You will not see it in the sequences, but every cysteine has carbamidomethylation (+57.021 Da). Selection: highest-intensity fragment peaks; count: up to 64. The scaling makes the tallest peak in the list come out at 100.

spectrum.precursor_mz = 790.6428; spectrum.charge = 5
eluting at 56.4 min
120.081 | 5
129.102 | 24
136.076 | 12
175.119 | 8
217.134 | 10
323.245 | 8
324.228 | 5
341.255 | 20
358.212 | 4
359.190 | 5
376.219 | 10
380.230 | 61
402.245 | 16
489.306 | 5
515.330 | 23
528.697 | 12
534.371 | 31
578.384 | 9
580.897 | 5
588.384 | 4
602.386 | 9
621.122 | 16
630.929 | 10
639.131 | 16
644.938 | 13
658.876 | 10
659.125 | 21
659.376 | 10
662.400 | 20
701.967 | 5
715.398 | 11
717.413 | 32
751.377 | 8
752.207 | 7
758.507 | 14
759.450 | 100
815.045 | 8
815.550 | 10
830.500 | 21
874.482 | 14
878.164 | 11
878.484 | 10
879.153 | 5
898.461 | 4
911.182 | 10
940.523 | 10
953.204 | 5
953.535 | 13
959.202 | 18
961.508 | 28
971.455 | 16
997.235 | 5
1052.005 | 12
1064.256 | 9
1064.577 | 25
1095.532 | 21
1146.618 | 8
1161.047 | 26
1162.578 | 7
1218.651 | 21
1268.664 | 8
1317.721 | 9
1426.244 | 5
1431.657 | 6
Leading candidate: KLVPQLVRILKNLIMSGYSPEHDVSGISDPFLQVR (0.99)
Mods: none; Formula: C179H294N48O50S; Calculated monoisotopic mass: 3948.1659 Da; Bond coverage: 19 of 34; Order not shown by the fragments: K1-V3, P4-L10, G17-S19, P20-D23, S25-G26, Q33-V34
Peak assignments:
120.081  immonium F
136.076  immonium Y
175.119  y1
323.245  b3-H2O
324.228  b3-NH3
341.255  b3
358.212  int(PFL)
380.230  y6++
402.245  y3
515.330  y4
580.897  b10++
644.938  b11++
662.400  y5
701.967  b12++
758.507  b13++
759.450  y6
815.045  b14++
815.550  b14++ isotope
874.482  y7
878.164  b23+++
898.461  y16++
911.182  b24+++
959.202  b26+++
961.508  y8
1052.005  y19++
1064.256  b29+++
1095.532  y20++
1161.047  y21++
1218.651  y11
1317.721  y12

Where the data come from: Sample: Homo sapiens. Enzymatic digestion was performed using trypsin. Spectra were acquired by HCD fragmentation.